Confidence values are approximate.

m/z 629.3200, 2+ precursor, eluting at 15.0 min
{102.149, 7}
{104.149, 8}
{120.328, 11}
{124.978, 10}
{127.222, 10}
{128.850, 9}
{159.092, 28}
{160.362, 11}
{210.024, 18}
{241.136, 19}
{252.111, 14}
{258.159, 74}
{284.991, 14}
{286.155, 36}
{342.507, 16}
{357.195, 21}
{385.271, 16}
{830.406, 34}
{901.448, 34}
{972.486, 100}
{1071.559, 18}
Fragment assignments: 830.406 [y_9], 901.448 [y_10 +A], 972.486 [y_11 +A], 1071.559 [y_12 +V], 286.155 [b_2 +WV], 357.195 [b_3 +A], 258.159 [a_2], 159.092 [immonium W]
Peptide: WVAAGTGAQGPSR, 0.90
Chemical formula: C54H84N18O17
Theoretical neutral mass: 1256.6262 Da
Precursor mass error: -0.6 ppm
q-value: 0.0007
Precursor neutral mass: 1256.625 Da

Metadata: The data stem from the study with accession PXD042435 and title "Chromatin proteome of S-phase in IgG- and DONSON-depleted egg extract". Biological source: Xenopus laevis. Experimental condition: material: egg extract replicating chromatin; fraction: band 09. Digested with trypsin. Instrument: Orbitrap Fusion Lumos.